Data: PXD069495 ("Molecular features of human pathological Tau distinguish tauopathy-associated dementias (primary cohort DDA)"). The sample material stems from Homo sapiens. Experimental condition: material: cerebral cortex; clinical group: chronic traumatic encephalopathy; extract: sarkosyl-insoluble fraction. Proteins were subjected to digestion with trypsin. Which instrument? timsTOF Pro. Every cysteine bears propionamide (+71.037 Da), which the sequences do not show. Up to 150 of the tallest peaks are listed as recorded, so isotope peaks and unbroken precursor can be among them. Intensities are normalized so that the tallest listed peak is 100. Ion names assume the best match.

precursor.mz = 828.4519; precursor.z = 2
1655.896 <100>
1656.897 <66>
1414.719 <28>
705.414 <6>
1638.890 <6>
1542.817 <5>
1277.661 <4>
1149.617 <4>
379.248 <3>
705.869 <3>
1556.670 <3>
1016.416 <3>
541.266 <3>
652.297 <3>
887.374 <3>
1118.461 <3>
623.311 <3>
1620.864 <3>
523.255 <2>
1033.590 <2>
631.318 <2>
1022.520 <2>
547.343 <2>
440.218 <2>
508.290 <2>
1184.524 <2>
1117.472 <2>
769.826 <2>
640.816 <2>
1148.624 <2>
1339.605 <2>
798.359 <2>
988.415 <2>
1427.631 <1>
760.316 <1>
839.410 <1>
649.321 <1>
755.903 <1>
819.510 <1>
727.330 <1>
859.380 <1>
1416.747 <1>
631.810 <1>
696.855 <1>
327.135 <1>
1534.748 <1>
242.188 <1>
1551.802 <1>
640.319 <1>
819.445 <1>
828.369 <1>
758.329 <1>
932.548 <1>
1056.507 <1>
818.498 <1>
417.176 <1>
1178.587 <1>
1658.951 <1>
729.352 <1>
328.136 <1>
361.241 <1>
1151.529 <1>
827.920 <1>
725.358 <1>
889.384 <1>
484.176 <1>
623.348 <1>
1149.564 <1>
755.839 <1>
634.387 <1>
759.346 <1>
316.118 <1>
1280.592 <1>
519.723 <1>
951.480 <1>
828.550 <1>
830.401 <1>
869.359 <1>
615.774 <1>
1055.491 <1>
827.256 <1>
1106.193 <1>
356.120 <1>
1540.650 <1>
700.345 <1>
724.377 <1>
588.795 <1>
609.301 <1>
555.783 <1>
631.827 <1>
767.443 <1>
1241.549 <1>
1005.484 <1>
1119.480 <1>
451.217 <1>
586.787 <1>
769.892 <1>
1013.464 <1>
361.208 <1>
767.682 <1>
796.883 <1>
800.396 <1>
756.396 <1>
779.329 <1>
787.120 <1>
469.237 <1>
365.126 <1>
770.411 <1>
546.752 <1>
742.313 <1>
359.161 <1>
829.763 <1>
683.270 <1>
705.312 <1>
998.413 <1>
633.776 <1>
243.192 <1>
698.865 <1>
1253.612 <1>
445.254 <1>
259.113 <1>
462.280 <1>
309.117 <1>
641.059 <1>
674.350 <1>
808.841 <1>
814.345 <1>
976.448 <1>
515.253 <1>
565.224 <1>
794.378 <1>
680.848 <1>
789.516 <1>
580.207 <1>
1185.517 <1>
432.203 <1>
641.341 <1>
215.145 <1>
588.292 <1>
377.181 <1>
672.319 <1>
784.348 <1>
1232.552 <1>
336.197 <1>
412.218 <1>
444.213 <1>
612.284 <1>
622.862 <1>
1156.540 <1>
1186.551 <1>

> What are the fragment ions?
547.343: y5, 634.387: y6, 705.414: y7, 818.498: y8, 932.548: y9, 1033.590: y10, 1148.624: y11, 1277.661: y12, 1414.719: y13, 1542.817: y14, 242.188: b2, 379.248: b3, 508.290: b4, 623.311: b5, 724.377: b6, 951.480: b8, 1022.520: b9, 649.321: b12^2+, 705.869: b13^2+, 698.865: y13-H2O^2+, 361.241: b3-H2O, 1005.484: b9-NH3, 1178.587: b11-H2O, 1280.592: b12-NH3, 640.319: b12-H2O^2+, 640.816: b12-NH3^2+, 696.855: b13-H2O^2+, 819.445: precursor-H2O^2+, 1655.896: precursor, 444.213: DTNL internal, 1656.897: precursor iso1

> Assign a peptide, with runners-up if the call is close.
LKHEDTNLASSTIVK (secure)

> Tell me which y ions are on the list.
y5, y6, y7, y8, y9, y10, y11, y12, y13 and y14.

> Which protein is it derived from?
Beta-arrestin-2 (ARRB2, P32121), residues 294 to 308.

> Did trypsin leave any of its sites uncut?
Missed cleavages: 1; C-terminal to K2.